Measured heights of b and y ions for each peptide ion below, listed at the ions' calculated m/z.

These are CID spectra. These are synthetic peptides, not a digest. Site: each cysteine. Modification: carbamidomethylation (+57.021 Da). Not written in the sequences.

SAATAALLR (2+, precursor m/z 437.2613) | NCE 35
[715.446 96] y7
[699.404 19] b8
[644.409 59] y6
[586.320 18] b7
[543.361 78] y5
[473.235 42] b6
[472.324 100] y4
[402.198 49] b5
[401.287 40] y3
[393.745 3] y8(2+)
[358.227 32] y7(2+)
[331.161 37] b4
[322.708 3] y6(2+)
[288.203 35] y2
[272.184 5] y5(2+)
[230.114 25] b3
[175.119 20] y1
[159.076 31] b2

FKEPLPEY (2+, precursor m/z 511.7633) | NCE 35
[875.451 4] y7
[841.445 39] b7
[747.356 21] y6
[712.403 7] b6
[618.313 13] y5
[615.350 80] b5
[521.261 3] y4
[502.266 13] b4
[421.226 19] b7(2+)
[408.177 100] y3
[405.213 14] b3
[356.705 2] b6(2+)
[311.124 3] y2
[276.171 16] b2
[182.081 14] y1

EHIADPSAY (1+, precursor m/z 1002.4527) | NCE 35
[873.410 6] y8
[821.379 87] b8
[750.342 10] b7
[736.351 18] y7
[663.310 4] b6
[623.267 7] y6
[566.257 100] b5
[552.230 13] y5
[451.230 9] b4
[437.203 35] y4
[380.193 26] b3

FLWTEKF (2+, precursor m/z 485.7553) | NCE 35
[823.435 3] y6
[805.424 17] b6
[710.351 100] y5
[677.329 9] b5
[548.287 3] b4
[524.271 19] y4
[447.239 9] b3
[423.224 5] y3
[412.221 3] y6(2+)
[403.216 13] b6(2+)
[355.679 8] y5(2+)
[294.181 3] y2
[261.160 38] b2
[166.086 12] y1

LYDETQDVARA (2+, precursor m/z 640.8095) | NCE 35
[1167.528 3] y10
[1035.463 13] b9
[1004.464 76] y9
[964.426 13] b8
[889.437 14] y8
[865.357 9] b7
[760.395 26] y7
[750.330 9] b6
[659.347 18] y6
[622.272 65] b5
[596.286 100] b10(2+)
[584.267 9] y10(2+)
[531.289 19] y5
[521.224 13] b4
[502.736 7] y9(2+)
[416.262 11] y4
[392.182 11] b3
[330.177 1] y6(2+)
[317.193 19] y3
[277.155 14] b2
[246.156 13] y2

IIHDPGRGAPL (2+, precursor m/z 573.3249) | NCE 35
[919.474 8] y9
[917.495 17] b9
[846.458 2] b8
[782.416 14] y8
[667.389 51] y7
[516.783 10] y10(2+)
[507.778 4] b10(2+)
[479.261 29] b4
[460.241 100] y9(2+)
[459.251 5] b9(2+)
[423.733 2] b8(2+)
[364.234 13] b3
[229.155 11] y2

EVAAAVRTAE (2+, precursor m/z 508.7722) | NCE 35
[869.484 38] b9
[798.447 7] b8
[788.426 52] y8
[717.389 26] y7
[697.399 8] b7
[646.352 89] y6
[575.315 100] y5
[541.298 23] b6
[476.246 86] y4
[444.251 7] y9(2+)
[442.230 36] b5
[435.246 39] b9(2+)
[399.727 4] b8(2+)
[394.717 21] y8(2+)
[371.193 13] b4
[359.198 6] y7(2+)
[349.203 5] b7(2+)
[320.145 12] y3
[300.155 8] b3
[229.118 13] b2
[219.098 5] y2
[148.060 9] y1

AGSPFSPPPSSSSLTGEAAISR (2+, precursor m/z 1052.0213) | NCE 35
[1841.892 3] b20
[1728.807 2] b19
[1657.770 2] b18
[1643.823 6] y17
[1586.733 2] b17
[1556.792 69] y16
[1459.739 17] y15
[1400.669 3] b15
[1362.686 8] y14
[1299.622 3] b14
[1265.633 2] y13
[1186.537 1] b13
[1178.601 5] y12
[1099.505 2] b12
[1091.569 6] y11
[1016.503 2] y21(2+)
[1012.473 3] b11
[1004.537 4] y10
[987.992 10] y20(2+)
[944.476 30] y19(2+)
[925.441 2] b10
[917.505 3] y9
[895.950 2] y18(2+)
[822.415 14] y17(2+)
[804.421 6] y8
[778.899 100] y16(2+)
[741.357 1] b8
[730.373 12] y15(2+)
[703.373 6] y7
[681.847 4] y14(2+)
[646.352 1] y6
[644.304 2] b7
[547.251 4] b6
[517.309 4] y5
[446.272 2] y4
[375.235 2] y3

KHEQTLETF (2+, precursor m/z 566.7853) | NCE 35
[1004.468 1] y8
[967.484 13] b8
[867.409 30] y7
[866.437 72] b7
[738.367 15] y6
[737.394 32] b6
[624.310 8] b5
[610.308 5] y5
[523.262 8] b4
[509.261 2] y4
[484.246 100] b8(2+)
[433.722 12] b7(2+)
[396.177 7] y3
[395.204 5] b3
[369.201 3] b6(2+)
[267.134 36] y2
[266.161 6] b2
[166.086 5] y1

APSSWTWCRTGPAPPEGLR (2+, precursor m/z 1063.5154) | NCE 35
[1951.912 33] b18
[1838.828 2] b17
[1783.870 4] y15
[1781.806 89] b16
[1555.711 9] b14
[1458.658 100] b13
[1387.621 9] b12
[1310.663 4] y12
[1290.568 22] b11
[1233.547 17] b10
[1150.633 13] y11
[1132.499 26] b9
[1027.997 22] y18(2+)
[994.532 57] y10
[979.471 50] y17(2+)
[976.398 26] b8
[935.954 22] y16(2+)
[919.918 7] b17(2+)
[893.484 67] y9
[892.438 22] y15(2+)
[891.407 11] b16(2+)
[836.462 33] y8
[826.886 4] b15(2+)
[816.367 4] b7
[799.399 11] y14(2+)
[778.359 4] b14(2+)
[748.875 9] y13(2+)
[739.410 7] y7
[729.833 4] b13(2+)
[694.314 4] b12(2+)
[668.373 72] y6
[617.277 2] b10(2+)
[575.820 7] y11(2+)
[571.320 7] y5
[566.753 4] b9(2+)
[529.241 4] b5
[474.267 4] y4
[447.246 2] y9(2+)
[345.224 30] y3